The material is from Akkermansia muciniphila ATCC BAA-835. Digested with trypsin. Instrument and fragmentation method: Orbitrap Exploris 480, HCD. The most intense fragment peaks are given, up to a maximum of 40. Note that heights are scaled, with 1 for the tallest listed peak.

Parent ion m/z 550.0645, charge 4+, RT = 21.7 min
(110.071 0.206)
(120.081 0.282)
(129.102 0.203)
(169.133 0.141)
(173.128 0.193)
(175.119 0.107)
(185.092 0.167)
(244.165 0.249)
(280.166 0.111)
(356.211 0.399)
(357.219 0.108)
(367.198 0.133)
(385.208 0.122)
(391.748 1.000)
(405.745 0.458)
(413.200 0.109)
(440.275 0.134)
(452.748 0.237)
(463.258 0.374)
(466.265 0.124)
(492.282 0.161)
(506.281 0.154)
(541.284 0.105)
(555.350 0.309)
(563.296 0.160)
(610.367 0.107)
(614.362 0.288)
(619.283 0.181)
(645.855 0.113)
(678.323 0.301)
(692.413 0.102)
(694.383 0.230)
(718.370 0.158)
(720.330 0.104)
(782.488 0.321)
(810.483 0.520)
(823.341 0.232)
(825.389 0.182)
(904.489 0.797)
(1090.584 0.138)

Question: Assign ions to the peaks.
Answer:
- y2 +PK, 244.165
- y5 +PLT, 555.350
- y6 +H, 692.413
- y8 +PD, 904.489
- y8 2+, 452.748
- y10 +SV, 1090.584
- y12 2+ +SL, 645.855
- y13 2+ +P, 694.383
- y13 3+, 463.258
- b5, 614.362
- b6 2+ +P, 356.211
- b7 +V, 810.483
- b7 2+, 405.745
- y1-H2O, 129.102
- a2, 173.128
- a7, 782.488
- internal PS, 185.092
- internal PSLS, 385.208
- imm H, 110.071

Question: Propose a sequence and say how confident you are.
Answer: SIRKEPVPSLSVPDHPLTPK
Assignment confidence: firm

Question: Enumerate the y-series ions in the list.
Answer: y2, y5, y6, y8, y10, y12 and y13.

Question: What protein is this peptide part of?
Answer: Sugar transferase (Amuc_2080, B2UPB8), residues 240 to 259.